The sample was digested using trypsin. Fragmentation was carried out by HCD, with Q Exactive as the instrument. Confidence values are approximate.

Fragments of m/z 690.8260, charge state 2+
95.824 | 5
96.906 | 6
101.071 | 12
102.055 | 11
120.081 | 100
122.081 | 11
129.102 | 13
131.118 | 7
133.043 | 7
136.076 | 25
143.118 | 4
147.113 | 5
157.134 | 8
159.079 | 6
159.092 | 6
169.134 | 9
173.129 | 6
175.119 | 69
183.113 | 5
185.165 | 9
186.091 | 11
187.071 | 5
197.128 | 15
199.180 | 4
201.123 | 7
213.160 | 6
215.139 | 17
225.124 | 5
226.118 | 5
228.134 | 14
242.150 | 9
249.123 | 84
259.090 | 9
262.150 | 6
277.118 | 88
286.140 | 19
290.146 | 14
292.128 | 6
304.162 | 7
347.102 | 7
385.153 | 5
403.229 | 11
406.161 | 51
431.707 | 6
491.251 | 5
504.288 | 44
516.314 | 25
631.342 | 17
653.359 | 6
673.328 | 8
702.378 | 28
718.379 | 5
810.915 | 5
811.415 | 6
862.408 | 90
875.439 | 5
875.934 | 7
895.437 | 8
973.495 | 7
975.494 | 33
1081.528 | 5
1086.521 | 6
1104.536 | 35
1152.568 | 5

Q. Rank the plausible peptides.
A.
* FEEIC[Carbamidomethyl]ADLIDR (prob. 99%)

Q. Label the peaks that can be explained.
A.
  120.081 imm F
  862.408 y7
  277.118 b2
  249.123 a2
  175.119 y1
  406.161 b3
  1104.536 y9
  975.494 y8
  702.378 y6
  516.314 y4
  631.342 y5
  290.146 y2
  403.229 y3
  102.055 imm E
  259.090 internal-EE
  133.043 imm C(cam)
  347.102 internal-C[Carbamidomethyl]AD
  1086.521 y9-H2O
  431.707 y7 2+
  187.071 internal-AD

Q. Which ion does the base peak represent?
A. m/z 120.081 corresponds to imm F, i.e. the immonium ion of phenylalanine.

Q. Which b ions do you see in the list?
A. b2 and b3.

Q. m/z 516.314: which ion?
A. The peak at m/z 516.314 is y4: the last 4 residues (LIDR), charge 1+.